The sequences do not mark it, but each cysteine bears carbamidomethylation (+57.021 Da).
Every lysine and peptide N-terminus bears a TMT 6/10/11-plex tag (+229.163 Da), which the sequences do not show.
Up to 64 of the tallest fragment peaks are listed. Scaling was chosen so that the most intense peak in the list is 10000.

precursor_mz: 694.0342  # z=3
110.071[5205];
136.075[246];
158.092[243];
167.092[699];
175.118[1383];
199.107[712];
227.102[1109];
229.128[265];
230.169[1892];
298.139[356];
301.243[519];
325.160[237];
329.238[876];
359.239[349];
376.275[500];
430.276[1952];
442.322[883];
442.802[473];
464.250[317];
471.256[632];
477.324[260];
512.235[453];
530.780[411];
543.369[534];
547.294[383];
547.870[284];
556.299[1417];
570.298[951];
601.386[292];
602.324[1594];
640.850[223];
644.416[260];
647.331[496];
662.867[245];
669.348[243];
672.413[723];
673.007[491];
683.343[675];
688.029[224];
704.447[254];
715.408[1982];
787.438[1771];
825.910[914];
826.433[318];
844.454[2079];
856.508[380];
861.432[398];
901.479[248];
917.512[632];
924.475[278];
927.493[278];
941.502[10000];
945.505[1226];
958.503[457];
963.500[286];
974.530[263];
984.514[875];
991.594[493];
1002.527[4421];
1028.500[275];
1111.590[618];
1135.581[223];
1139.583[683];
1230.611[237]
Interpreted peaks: 175.118: y1 +R, 359.239: y3 +IA, 430.276: y4 +A, 602.324: y6 +GD, 715.408: y7 +I, 941.502: y9 +PE, 471.256: y9(2+), 1135.581: y11 +GH, 647.331: y13(2+) +GT, 329.238: b1 +V, 442.322: b2 +L, 543.369: b3 +T, 672.413: b4 +E, 787.438: b5 +D, 844.454: b6 +G, 945.505: b7 +T, 1002.527: b8 +G, 1139.583: b9 +H, 570.298: b9(2+), 683.343: b11(2+) +PE, 825.910: b14(2+) +IGD, 861.432: b15(2+) +A, 158.092: y1-NH3, 229.128: y2-NH3, 826.433: y8-H2O, 924.475: y9-NH3, 530.780: y10-H2O(2+), 927.493: b7-H2O, 984.514: b8-H2O, 301.243: a1, 644.416: a4, 917.512: a7, 974.530: a8, 1111.590: a9, 688.029: prec-H2O(3+), 199.107: int PE-CO, 227.102: int PE, 512.235: int PEIGD, 110.071: imm H, 230.169: cleaved tag
Putative IDs:
1. VLTEDGTGHPEIGDAIAR (confidence 99%)
Calculated mass: 2079.0799 Da
Precursor mass error: +0.4 ppm
Explained intensity: 84%
Source protein: Farnesyl pyrophosphate synthase (FDPS, A0ABI7WY04)
Location: 213-230
Organism: Felis catus
Order not fixed by the main ion series: P10-E11, G13-D14, I16-A17

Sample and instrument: Organism(s): Felis catus. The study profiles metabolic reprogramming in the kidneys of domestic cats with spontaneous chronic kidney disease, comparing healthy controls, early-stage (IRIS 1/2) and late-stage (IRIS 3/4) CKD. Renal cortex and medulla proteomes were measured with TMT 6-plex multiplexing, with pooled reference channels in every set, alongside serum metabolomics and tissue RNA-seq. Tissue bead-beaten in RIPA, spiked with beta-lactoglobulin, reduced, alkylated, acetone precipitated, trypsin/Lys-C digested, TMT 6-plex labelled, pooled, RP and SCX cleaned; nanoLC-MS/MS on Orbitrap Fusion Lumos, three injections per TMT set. Conditions of this sample: material: kidney cortex. For digestion, trypsin was used. MS/MS acquired on Orbitrap Fusion Lumos.